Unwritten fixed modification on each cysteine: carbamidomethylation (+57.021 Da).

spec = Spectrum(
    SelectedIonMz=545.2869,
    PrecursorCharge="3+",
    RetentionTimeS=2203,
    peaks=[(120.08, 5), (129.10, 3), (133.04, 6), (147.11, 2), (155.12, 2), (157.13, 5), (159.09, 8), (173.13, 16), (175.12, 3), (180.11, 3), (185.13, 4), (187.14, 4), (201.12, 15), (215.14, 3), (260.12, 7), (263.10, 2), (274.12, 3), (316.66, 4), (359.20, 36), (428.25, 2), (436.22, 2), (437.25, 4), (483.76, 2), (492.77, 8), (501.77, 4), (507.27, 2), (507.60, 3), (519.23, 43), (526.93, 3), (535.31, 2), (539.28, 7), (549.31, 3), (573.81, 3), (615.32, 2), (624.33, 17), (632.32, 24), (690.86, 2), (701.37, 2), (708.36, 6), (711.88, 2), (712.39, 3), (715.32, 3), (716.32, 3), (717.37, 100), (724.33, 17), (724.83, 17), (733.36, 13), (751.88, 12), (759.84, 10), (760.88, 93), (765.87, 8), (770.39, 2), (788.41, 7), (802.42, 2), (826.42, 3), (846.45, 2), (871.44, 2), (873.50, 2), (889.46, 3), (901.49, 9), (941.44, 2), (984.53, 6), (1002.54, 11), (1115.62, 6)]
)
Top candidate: LSWTRGSLTLCPSR (99%)
PTMs: only the fixed ones
Formula: C70H116N22O21S
Precursor error: -1.1 ppm
Cleavages seen: 11 of 13
Precursor neutral mass: 1632.839 Da
Order not fixed by the main ion series: R5-G6, P12-S13
Fragment annotation: 133.04 (immonium C(cam)), 159.09 (immonium W), 173.13 (a2), 175.12 (y1), 180.11 (y3(2+)), 187.14 (int LT-28), 201.12 (b2), 215.14 (int LT), 260.12 (y4(2+)), 274.12 (int SW), 316.66 (y5(2+)), 359.20 (y3), 492.77 (b9-18(2+)), 501.77 (b9(2+)), 519.23 (y4), 539.28 (precursor-18(3+)), 549.31 (b10-18(2+)), 573.81 (y10(2+)), 615.32 (y11-18(2+)), 624.33 (y11(2+)), 632.32 (y5), 701.37 (b6), 708.36 (y12-18(2+)), 717.37 (y12(2+)), 733.36 (y6), 751.88 (y13-18(2+)), 760.88 (y13(2+)), 770.39 (b7-18), 788.41 (b7), 846.45 (y7), 873.50 (a8), 901.49 (b8), 984.53 (b9-18), 1002.54 (b9), 1115.62 (b10)

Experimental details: Conditions of this sample: run type: standard. These are HCD spectra. These are synthetic peptides, not a digest.